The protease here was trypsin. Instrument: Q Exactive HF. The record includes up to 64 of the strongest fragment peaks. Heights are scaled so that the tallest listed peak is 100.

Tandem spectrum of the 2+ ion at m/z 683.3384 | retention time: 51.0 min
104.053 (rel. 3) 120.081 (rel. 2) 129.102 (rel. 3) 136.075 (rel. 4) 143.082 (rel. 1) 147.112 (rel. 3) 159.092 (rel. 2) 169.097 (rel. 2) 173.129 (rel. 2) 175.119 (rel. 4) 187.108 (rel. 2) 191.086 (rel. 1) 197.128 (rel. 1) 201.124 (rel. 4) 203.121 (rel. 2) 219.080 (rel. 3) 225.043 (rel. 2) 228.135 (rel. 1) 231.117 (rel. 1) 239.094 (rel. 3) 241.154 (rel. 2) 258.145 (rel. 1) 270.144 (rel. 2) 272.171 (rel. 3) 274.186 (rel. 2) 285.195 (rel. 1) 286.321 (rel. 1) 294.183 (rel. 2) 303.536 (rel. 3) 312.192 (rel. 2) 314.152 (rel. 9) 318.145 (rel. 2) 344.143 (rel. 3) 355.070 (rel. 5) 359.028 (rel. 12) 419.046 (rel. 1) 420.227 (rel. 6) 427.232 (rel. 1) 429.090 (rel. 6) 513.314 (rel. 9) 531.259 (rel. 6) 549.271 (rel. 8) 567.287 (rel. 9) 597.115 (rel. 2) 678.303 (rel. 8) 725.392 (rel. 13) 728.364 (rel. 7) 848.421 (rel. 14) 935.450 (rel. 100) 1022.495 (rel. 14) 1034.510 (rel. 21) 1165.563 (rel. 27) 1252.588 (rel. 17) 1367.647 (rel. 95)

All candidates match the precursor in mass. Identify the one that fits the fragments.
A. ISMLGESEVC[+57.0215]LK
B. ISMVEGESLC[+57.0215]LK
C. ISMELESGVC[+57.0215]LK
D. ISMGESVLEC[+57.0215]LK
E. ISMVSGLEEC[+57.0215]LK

Best fit: E

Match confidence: 99%
Annotation:
ion	m/z
y1	147.112
y3	420.227
y4	549.271
y5	678.303
y7	848.421
y8	935.450
y9	1034.510
y10	1165.563
y11	1252.588
b2	201.124
y1-H2O	129.102
y4-H2O	531.259
b3-H2O	314.152
a2	173.129
VS-H2O internal	169.097
VS internal	187.108
SM-CO internal	191.086
MV-CO internal	203.121
SM internal	219.080
MV internal	231.117
SGL internal	258.145
SMV internal	318.145
imm M	104.053